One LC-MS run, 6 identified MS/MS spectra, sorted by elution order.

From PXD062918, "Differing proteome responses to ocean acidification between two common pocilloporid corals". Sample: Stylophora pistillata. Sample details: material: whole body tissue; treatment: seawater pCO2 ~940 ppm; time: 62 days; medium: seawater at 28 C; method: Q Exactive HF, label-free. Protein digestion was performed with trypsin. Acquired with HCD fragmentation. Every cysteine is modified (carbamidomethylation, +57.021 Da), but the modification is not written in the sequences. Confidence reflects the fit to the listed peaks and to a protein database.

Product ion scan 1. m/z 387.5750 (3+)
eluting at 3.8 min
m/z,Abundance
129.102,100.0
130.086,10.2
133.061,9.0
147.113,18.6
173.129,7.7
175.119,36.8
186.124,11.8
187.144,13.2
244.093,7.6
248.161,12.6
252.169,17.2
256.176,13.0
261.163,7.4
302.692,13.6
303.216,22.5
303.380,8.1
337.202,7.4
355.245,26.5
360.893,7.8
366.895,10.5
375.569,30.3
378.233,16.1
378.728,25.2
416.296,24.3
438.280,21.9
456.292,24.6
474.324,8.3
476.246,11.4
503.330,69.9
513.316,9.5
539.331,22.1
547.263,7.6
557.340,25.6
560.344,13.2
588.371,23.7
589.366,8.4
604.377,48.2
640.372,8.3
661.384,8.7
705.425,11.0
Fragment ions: 175.119 -> y1, 303.216 -> y2, 416.296 -> y3, 503.330 -> y4, 252.169 -> y4++, 604.377 -> y5, 302.692 -> y5++, 705.425 -> y6, 256.176 -> b2, 355.245 -> b3, 456.292 -> b4, 557.340 -> b5, 438.280 -> b4-H2O, 539.331 -> b5-H2O, 640.372 -> b6-H2O
Candidates, best first: {"RVVTTTSIKR": 0.99}
Modified residues: none
Cleavages seen: 8 of 9
Residues whose order the peaks leave open: R1-V2

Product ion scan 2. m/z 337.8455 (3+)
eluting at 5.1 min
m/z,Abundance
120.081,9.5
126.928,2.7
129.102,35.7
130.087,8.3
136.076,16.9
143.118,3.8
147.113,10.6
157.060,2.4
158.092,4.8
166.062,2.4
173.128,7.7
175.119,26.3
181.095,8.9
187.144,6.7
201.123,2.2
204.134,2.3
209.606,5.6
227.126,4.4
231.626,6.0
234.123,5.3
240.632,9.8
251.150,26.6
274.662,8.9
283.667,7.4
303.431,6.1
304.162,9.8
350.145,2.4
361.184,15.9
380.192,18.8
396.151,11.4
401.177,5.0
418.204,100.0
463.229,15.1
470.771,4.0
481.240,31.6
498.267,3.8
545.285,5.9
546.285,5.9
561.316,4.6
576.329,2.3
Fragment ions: 175.119 -> y1, 304.162 -> y2, 361.184 -> y3, 181.095 -> y3++, 418.204 -> y4, 209.606 -> y4++, 251.150 -> b2, 380.192 -> b3, 481.240 -> b4, 158.092 -> y1-NH3, 401.177 -> y4-NH3, 463.229 -> b4-H2O
Candidates, best first: {"LHETIGGER": 0.99}
Modified residues: none
Cleavages seen: 7 of 8
Residues whose order the peaks leave open: L1-H2

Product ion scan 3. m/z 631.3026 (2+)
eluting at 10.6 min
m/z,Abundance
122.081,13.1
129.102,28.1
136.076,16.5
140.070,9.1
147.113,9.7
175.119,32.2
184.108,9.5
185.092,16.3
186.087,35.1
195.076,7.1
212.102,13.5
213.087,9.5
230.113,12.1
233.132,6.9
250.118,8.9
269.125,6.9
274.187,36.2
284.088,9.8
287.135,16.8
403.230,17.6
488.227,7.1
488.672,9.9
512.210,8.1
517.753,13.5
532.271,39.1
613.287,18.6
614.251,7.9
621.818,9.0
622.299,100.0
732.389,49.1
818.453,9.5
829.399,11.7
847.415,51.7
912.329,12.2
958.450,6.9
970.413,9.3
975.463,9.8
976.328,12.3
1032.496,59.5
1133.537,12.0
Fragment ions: 175.119 -> y1, 274.187 -> y2, 403.230 -> y3, 532.271 -> y4, 732.389 -> y6, 847.415 -> y7, 1032.496 -> y9, 1133.537 -> y10, 230.113 -> b2, 287.135 -> b3, 829.399 -> y7-H2O, 958.450 -> y8-NH3, 212.102 -> b2-H2O, 213.087 -> b2-NH3, 269.125 -> b3-H2O, 512.210 -> b5-H2O, 970.413 -> b9-H2O, 622.299 -> p-H2O++, 186.087 -> int. GQ
Candidates, best first: {"QTGQDTVEEVR": 0.99}
Modified residues: none
Cleavages seen: 9 of 10
Residues whose order the peaks leave open: T6-V7

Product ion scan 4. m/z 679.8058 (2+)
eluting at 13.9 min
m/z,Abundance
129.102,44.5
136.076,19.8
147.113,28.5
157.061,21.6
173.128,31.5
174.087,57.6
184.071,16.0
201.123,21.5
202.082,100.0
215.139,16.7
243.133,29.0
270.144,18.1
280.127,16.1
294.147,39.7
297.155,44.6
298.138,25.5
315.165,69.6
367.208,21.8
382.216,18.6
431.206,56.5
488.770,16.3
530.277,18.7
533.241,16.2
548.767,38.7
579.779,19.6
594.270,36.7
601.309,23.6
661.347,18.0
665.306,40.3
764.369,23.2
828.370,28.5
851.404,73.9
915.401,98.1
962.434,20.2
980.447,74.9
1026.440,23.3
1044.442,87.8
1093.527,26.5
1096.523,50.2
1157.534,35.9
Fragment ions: 147.113 -> y1, 294.147 -> y2, 431.206 -> y3, 594.270 -> y4, 665.306 -> y5, 828.370 -> y6, 915.401 -> y7, 1044.442 -> y8, 1157.534 -> y9, 202.082 -> b2, 315.165 -> b3, 129.102 -> y1-H2O, 367.208 -> y3-CH4SO, 601.309 -> y5-CH4SO, 764.369 -> y6-CH4SO, 851.404 -> y7-CH4SO, 980.447 -> y8-CH4SO, 1026.440 -> y8-H2O, 1093.527 -> y9-CH4SO, 184.071 -> b2-H2O, 297.155 -> b3-H2O, 298.138 -> b3-NH3, 174.087 -> a2, 173.128 -> int. SL-CO, 201.123 -> int. SL, 215.139 -> int. LE-CO, 243.133 -> int. LE, 136.076 -> Imm-Y
Candidates, best first: {"NSLESYAYHM[Oxidation]K": 0.99}
Modified residues: oxidation on M10
Cleavages seen: 9 of 10
Residues whose order the peaks leave open: N1-S2

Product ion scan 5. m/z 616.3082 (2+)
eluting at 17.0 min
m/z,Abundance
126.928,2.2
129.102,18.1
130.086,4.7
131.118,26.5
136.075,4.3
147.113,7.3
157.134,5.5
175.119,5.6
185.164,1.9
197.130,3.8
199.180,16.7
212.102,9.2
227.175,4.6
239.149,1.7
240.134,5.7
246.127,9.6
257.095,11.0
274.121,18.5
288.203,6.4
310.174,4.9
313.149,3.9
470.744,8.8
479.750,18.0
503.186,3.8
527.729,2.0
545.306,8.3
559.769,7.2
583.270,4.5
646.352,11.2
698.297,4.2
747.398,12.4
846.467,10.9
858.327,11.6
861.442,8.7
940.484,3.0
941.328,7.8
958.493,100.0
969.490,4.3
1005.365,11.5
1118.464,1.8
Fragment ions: 175.119 -> y1, 288.203 -> y2, 545.306 -> y5, 646.352 -> y6, 747.398 -> y7, 861.442 -> y8, 958.493 -> y9, 479.750 -> y9++, 559.769 -> y10++, 274.121 -> b2, 940.484 -> y9-H2O, 470.744 -> y9-H2O++, 246.127 -> a2, 212.102 -> int. PN, 313.149 -> int. PNT
Candidates, best first: {"LCPNTTGAEIR": 0.99}
Modified residues: only the fixed ones
Cleavages seen: 8 of 10
Residues whose order the peaks leave open: G7-E9
Apparently also in the isolation window: LLM[Oxidation]CDGSEYK, 2+, precursor 616.27. Ions: 147.113 -> y1, 227.175 -> b2, 310.174 -> y2, 583.270 -> y5, 698.297 -> y6, 858.327 -> y7, 1005.365 -> y8

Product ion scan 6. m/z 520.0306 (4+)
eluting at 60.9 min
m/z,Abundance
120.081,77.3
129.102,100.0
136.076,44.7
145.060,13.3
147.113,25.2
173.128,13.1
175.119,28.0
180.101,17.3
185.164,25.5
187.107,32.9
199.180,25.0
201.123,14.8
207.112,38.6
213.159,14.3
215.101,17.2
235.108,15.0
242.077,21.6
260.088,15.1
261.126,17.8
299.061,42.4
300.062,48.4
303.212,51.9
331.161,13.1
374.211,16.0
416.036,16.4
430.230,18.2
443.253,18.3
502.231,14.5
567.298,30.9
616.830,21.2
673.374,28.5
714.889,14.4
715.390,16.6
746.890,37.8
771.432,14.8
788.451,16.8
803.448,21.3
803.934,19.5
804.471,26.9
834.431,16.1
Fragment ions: 175.119 -> y1, 303.212 -> y2, 834.431 -> y7, 567.298 -> y10++, 616.830 -> y11++, 673.374 -> y12++, 746.890 -> y13++, 145.060 -> b2, 260.088 -> b3, 714.889 -> y13-CH4SO++, 242.077 -> b3-H2O, 331.161 -> int. SDK, 374.211 -> int. IIM[Oxidation], 715.390 -> y13-CH4SO++ M+1
Candidates, best first: {"GSDVIIM[Oxidation]LVGNKTDLSDKR": 0.99}
Modified residues: oxidation on M7
Cleavages seen: 9 of 18
Residues whose order the peaks leave open: G1-S2, V4-I6, G10-K12, T13-D17